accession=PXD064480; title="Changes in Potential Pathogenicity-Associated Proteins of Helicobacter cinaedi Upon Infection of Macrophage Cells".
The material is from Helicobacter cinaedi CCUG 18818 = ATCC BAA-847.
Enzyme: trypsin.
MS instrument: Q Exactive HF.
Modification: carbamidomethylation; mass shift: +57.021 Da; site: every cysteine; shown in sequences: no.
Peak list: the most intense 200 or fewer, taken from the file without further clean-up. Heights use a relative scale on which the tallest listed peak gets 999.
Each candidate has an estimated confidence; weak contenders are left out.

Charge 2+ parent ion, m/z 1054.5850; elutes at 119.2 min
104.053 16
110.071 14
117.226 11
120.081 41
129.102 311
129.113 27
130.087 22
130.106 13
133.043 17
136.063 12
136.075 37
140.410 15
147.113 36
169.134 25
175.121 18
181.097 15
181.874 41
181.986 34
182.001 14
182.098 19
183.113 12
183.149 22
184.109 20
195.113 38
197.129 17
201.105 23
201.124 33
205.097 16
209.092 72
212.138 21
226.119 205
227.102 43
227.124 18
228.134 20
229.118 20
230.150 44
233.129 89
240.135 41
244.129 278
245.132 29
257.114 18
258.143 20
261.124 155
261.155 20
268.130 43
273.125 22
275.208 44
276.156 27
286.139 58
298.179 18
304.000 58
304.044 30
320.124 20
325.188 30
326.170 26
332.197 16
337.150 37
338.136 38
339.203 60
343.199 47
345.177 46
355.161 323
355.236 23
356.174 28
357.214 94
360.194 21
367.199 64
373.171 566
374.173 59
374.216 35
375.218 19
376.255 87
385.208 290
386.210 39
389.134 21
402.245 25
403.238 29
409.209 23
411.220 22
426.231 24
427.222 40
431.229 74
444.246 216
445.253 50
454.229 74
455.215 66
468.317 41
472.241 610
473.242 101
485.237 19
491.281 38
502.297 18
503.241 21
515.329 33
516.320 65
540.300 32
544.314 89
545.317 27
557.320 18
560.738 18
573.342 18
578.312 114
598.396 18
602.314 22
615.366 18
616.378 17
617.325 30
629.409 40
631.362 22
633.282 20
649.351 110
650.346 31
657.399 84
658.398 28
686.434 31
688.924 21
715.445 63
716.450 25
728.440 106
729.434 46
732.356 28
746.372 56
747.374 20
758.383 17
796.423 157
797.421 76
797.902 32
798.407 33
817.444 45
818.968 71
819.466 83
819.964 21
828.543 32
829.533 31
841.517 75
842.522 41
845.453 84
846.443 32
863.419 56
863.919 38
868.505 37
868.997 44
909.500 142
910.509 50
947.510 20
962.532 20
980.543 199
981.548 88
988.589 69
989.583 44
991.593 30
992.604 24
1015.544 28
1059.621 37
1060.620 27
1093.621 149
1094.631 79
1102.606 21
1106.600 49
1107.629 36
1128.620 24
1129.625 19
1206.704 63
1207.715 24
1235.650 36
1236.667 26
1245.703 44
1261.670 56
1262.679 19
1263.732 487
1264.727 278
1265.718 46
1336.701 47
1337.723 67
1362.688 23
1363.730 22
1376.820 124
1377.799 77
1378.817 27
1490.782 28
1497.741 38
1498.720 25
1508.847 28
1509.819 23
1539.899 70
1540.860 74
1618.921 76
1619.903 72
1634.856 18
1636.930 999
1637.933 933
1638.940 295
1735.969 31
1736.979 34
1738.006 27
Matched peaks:
ion	m/z
y1	147.11
y2	275.21
y3	376.26
y4	491.28
y5	578.31
y6	649.35
y7	796.42
y8	909.50
y9	980.54
y10	1093.62
y11	1206.70
y12	1263.73
y13	1376.82
y14	1539.90
y15	1636.93
y15^2+	818.97
y16^2+	868.51
b2	244.13
b3	373.17
b4	472.24
b6	732.36
b7	845.45
b9	1015.54
b10	1128.62
y1-H2O	129.10
y1-NH3	130.09
y9-H2O	962.53
y12-H2O	1245.70
y15-H2O	1618.92
y15-NH3	1619.90
b2-H2O	226.12
b2-NH3	227.10
b3-H2O	355.16
b4-H2O	454.23
b4-NH3	455.22
a3	345.18
a4	444.25
a7	817.44
int VP-CO	169.13
int VP	197.13
int EV-CO	201.12
int TK-H2O	212.14
int EV	229.12
int TK	230.15
int PY-CO	233.13
int KE-H2O	240.14
int KE	258.14
int PY	261.12
int EVP	326.17
int ALF	332.20
int KEV-H2O	339.20
int GLLA	355.24
int KEV	357.21
int VPY	360.19
int PYIG	431.23
int PYIGL	544.31
int PYIGLL	657.40
immonium F	120.08
immonium Y	136.08
y1-H2O M+1	130.11
b2-H2O M+1	227.12
b2 M+1	245.13
b3 M+1	374.17
a4 M+1	445.25
b4 M+1	473.24
int PYIGL M+1	545.32
int PYIGLL M+1	658.40
y7 M+1	797.42
y15^2+ M+1	819.47
y15^2+ M+2	819.96
y8 M+1	910.51
y9 M+1	981.55
y10 M+1	1094.63
b10 M+1	1129.63
y11 M+1	1207.72
y12 M+1	1264.73
y15 M+1	1637.93
y15 M+2	1638.94
Top candidate: DKEVPYIGLLALFASDTKK (prob. 99%)
Modified residues: none
Elemental formula: C98H158N22O29
Monoisotopic mass: 2107.1565 Da
Error: -0.5 ppm
Explained intensity: 70%
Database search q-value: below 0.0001
From protein: Type VI secretion lipoprotein (HCBAA847_1600, A0AAI8MNL8)
Position in protein: 96-114
Taxon: Helicobacter cinaedi
Order not fixed by the main ion series: D1-K2